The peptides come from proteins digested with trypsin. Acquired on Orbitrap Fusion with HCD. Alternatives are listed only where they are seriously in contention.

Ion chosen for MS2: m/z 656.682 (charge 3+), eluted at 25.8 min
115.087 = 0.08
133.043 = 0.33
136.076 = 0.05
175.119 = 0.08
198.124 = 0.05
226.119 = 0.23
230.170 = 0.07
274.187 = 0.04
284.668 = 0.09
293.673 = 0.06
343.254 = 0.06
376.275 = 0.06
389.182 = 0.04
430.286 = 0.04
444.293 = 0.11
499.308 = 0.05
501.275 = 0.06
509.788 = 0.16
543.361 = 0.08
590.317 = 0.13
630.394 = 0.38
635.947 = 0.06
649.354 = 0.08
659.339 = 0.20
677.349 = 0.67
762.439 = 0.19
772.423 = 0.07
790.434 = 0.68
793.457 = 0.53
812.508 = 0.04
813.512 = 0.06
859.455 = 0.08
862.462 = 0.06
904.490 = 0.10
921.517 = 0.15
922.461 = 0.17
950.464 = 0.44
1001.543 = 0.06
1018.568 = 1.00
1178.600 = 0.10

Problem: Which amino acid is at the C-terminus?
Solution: R, arginine.

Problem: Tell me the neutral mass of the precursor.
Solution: 1967.024 Da, calculated as (m/z − 1.00728) × 3.

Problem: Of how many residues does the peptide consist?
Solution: Peptide length = 15 residues.

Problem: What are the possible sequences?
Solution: [+229.1629]-LSC[+57.0215]SLC[+57.0215]PQYSVAVVR
P(correct): 0.99

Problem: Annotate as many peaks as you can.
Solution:
immonium C(cam)	133.043
immonium Y	136.076
y1	175.119
int. PQ-CO	198.124
int. PQ	226.119
cleaved tag	230.170
y2	274.187
b1	343.254
int. PQY	389.182
b2	430.286
y4	444.293
y9-NH3++	501.275
y9++	509.788
y5	543.361
b3	590.317
y6	630.394
a4	649.354
b4-H2O	659.339
b4	677.349
a5	762.439
b5-H2O	772.423
b5	790.434
y7	793.457
y8-NH3	904.490
y8	921.517
b6	950.464
y9-NH3	1001.543
y9	1018.568
y10	1178.600

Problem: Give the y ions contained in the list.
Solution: y1, y2, y4, y5, y6, y7, y8, y9 and y10.

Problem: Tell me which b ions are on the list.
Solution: b1, b2, b3, b4, b5 and b6.